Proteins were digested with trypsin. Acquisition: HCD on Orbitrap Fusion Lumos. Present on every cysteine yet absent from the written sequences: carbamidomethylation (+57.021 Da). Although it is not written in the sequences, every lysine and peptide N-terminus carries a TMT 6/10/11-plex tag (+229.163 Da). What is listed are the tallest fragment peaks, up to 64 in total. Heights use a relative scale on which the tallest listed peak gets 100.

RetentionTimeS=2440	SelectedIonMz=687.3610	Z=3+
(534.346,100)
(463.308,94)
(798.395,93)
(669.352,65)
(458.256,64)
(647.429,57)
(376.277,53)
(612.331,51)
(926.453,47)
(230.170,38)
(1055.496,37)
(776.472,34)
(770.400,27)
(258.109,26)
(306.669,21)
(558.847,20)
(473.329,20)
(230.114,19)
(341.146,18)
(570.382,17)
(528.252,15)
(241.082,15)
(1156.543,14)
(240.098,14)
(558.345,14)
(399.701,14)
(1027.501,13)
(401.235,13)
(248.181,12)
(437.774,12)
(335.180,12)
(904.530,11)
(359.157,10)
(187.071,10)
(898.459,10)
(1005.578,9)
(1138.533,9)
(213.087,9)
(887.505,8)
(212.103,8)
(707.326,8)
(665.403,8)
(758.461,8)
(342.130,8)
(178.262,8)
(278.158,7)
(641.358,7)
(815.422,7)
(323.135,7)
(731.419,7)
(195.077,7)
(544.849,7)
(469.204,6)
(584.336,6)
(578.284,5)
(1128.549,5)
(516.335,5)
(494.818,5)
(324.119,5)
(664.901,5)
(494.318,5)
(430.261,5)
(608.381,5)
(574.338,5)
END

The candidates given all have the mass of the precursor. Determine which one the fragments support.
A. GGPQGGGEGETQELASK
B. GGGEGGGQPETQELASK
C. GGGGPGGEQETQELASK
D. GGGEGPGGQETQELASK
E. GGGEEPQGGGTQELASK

Option C.

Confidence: 99%
Interpreted peaks:
| m/z | ion |
|---|---|
| 376.277 | y(1)+ |
| 463.308 | y(2)+ |
| 534.346 | y(3)+ |
| 647.429 | y(4)+ |
| 776.472 | y(5)+ |
| 904.530 | y(6)+ |
| 1005.578 | y(7)+ |
| 401.235 | b(3)+ |
| 458.256 | b(4)+ |
| 612.331 | b(6)+ |
| 669.352 | b(7)+ |
| 798.395 | b(8)+ |
| 926.453 | b(9)+ |
| 1055.496 | b(10)+ |
| 1156.543 | b(11)+ |
| 516.335 | y(3)-H2O+ |
| 758.461 | y(5)-H2O+ |
| 887.505 | y(6)-NH3+ |
| 1138.533 | b(11)-H2O+ |
| 430.261 | a(4)+ |
| 584.336 | a(6)+ |
| 641.358 | a(7)+ |
| 770.400 | a(8)+ |
| 898.459 | a(9)+ |
| 1027.501 | a(10)+ |
| 1128.549 | a(11)+ |
| 187.071 | internal GE |
| 212.103 | internal GGP |
| 230.114 | internal TQ |
| 240.098 | internal EQ-H2O |
| 258.109 | internal EQ |
| 341.146 | internal PGGE |
| 359.157 | internal QET |
| 469.204 | internal PGGEQ |
| 230.170 | cleaved tag |